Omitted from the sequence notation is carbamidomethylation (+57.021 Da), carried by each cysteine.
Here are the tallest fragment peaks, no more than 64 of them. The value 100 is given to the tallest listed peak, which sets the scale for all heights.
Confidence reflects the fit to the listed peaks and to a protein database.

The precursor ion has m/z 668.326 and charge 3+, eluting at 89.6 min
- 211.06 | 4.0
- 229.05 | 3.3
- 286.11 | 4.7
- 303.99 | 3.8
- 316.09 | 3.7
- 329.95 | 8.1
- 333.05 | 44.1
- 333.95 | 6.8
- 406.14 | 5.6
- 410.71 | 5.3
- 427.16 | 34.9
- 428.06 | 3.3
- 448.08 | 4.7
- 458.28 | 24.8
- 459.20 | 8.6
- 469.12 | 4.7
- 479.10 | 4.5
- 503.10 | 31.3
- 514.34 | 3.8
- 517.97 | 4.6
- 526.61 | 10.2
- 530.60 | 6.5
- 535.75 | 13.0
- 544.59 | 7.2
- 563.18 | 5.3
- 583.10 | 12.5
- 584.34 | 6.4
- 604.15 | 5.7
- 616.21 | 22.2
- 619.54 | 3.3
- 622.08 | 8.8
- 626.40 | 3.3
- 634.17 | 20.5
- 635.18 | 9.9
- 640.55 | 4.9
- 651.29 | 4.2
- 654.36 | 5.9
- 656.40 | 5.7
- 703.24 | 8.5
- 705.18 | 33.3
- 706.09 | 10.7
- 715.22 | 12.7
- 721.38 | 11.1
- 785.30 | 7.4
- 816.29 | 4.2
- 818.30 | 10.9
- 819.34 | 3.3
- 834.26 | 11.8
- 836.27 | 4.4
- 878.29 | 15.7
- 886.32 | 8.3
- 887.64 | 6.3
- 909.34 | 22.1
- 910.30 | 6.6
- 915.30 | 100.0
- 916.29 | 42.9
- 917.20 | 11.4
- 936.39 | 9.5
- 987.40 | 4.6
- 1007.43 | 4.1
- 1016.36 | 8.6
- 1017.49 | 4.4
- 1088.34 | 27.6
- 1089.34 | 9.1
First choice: MPDGREVTTTPLAADDWK (99%)
Modifications: none | Formula: C86H135N23O30S | Theoretical neutral mass: 2001.9466 Da | Explained intensity: 59% | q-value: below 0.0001 | Protein match: Adenylosuccinate synthetase (purA, P0A7D6) | Residues: 350-367 | Neutral mass: 2001.956 Da
Ions assigned:
y(2)	333.05
y(3)	448.08
y(4)	563.18
y(5)	634.17
y(6)	705.18
y(7)	818.30
y(8)	915.30
y(8)^2+	458.28
y(9)	1016.36
y(17)^2+	936.39
b(2)	229.05
b(7)	785.30
b(8)	886.32
b(9)	987.40
b(10)	1088.34
b(10)^2+	544.59
y(5)-H2O	616.21
b(2)-H2O	211.06
b(10)-H2O^2+	535.75
y(13)-NH3^2+ or y(13)-H2O^2+	715.22
y(5) isotope	635.18
y(6) isotope	706.09
y(7) isotope	819.34
y(8) isotope	916.29
y(9) isotope	1017.49
b(10) isotope	1089.34

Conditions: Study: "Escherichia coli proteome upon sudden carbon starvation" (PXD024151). Source species: Escherichia coli. Sample details: material: cells. Proteolysis was carried out with trypsin. Instrument: LTQ Orbitrap Elite, CID. Fragment tolerance: 0.5 m/z.